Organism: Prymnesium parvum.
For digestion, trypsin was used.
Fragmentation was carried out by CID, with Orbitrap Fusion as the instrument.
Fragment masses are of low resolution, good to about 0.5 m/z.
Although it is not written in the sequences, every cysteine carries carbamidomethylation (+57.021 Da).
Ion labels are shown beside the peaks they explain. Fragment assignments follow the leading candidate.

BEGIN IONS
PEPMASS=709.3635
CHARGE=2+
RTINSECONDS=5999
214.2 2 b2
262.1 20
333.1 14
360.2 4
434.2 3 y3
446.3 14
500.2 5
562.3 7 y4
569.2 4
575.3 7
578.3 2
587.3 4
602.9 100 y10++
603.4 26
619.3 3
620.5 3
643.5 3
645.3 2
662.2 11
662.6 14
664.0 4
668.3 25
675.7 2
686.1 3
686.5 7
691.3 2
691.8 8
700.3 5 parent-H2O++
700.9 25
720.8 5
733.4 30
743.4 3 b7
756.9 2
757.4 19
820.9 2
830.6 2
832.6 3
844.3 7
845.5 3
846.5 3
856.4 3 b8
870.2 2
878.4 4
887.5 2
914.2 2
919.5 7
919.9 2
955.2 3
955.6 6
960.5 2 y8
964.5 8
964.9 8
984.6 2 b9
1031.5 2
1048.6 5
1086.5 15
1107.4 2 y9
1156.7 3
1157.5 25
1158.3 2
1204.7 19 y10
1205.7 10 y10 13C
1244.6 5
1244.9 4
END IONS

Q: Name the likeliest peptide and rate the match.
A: NVPFDGLIQQMR
Probability correct: 0.99

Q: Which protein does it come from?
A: Uncharacterized protein (AB1Y20_001099, A0AB34KAA6), residues 237 to 248.

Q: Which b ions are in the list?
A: b2, b7, b8 and b9.

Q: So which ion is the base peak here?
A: It is y10++ at m/z 602.9: the last 10 residues (PFDGLIQQMR), charge 2+.

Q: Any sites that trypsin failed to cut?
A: Count: 0.